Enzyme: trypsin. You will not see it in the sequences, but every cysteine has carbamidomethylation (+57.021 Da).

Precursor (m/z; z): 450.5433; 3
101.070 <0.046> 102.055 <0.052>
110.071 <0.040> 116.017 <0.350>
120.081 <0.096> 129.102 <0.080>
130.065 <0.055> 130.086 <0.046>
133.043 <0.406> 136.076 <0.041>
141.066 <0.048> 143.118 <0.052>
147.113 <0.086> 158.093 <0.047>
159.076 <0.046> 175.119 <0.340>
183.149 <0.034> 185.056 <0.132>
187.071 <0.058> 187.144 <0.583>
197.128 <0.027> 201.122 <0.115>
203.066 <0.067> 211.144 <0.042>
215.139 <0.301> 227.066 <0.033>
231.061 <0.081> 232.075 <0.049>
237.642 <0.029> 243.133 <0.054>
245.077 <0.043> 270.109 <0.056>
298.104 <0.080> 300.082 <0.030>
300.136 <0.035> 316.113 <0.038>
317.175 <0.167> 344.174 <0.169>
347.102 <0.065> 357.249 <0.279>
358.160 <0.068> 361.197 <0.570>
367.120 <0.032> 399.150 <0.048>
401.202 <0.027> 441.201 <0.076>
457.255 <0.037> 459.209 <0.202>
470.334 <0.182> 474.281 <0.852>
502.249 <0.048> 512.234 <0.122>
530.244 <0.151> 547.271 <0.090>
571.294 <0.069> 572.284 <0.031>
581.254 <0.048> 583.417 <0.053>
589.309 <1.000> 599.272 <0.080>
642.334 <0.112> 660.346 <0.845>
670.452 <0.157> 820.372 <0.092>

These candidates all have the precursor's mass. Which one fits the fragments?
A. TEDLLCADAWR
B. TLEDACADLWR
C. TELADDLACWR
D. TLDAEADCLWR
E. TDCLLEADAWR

TLEDACADLWR, listed as B.

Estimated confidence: 0.99
Marked peaks:
- y1, 175.119
- y2, 361.197
- y3, 474.281
- y3++, 237.642
- y4, 589.309
- y5, 660.346
- y6, 820.372
- b2, 215.139
- b4, 459.209
- b5, 530.244
- y1-NH3, 158.093
- y2-NH3, 344.174
- y3-NH3, 457.255
- y4-H2O, 571.294
- y4-NH3, 572.284
- y5-H2O, 642.334
- b2-H2O, 197.128
- b4-H2O, 441.201
- b5-H2O, 512.234
- a2, 187.144
- a5, 502.249
- internal-DA-CO, 159.076
- internal-DA, 187.071
- internal-ED-H2O, 227.066
- internal-AC, 232.075
- internal-LE, 243.133
- internal-ED, 245.077
- internal-EDA-H2O, 298.104
- internal-EDA, 316.113
- internal-DAC, 347.102
- internal-LED, 358.160
- Imm-E, 102.055
- Imm-C(cam), 133.043